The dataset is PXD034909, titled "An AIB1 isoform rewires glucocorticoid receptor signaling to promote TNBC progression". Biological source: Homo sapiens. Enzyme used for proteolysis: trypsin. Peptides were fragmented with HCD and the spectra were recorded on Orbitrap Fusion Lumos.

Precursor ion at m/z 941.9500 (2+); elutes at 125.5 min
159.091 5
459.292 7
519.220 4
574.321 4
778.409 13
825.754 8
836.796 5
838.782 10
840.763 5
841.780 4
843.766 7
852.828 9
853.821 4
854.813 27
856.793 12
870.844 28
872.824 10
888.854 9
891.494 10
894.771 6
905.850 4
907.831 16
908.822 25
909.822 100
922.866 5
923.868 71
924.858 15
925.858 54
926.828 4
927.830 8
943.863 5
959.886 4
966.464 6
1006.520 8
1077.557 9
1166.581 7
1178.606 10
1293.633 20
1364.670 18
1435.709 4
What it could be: unidentified